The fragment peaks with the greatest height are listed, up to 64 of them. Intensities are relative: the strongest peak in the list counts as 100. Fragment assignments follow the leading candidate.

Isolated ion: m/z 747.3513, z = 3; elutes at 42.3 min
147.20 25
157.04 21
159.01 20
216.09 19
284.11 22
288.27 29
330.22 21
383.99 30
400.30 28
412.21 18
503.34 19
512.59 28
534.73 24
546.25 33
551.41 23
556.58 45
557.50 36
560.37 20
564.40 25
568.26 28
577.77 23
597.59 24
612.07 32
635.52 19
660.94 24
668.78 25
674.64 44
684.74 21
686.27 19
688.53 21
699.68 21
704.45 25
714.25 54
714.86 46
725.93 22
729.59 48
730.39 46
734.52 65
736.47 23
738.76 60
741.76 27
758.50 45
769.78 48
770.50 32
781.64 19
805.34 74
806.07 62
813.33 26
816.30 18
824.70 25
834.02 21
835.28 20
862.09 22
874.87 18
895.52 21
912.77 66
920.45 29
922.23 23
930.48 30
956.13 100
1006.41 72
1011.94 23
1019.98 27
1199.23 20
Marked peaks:
y1: 147.20
y4: 546.25
y6: 758.50
y7: 895.52
y9++: 577.77
y11++: 734.52
y12++: 769.78
y13++: 805.34
y14++: 862.09
y15++: 912.77
y16++: 956.13
y17++: 1019.98
b3: 330.22
b16-H2O++: 920.45
immonium W: 159.01
Possible peptides:
#1 NSQSTLAAWQEEHPDYHVK (99%)
Mass error: +1.2 ppm | Cleavages seen: 12 of 18 | Precursor neutral mass: 2239.032 Da

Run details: This one is from Methylorubrum extorquens PA1. Conditions of this sample: strain: PA1; material: bacterial cells; setting: in planta (Arabidopsis thaliana phyllosphere). enzyme=trypsin. MS instrument: Orbitrap Fusion | fragmentation: HCD. Expect fragment mass errors of up to 0.5 m/z.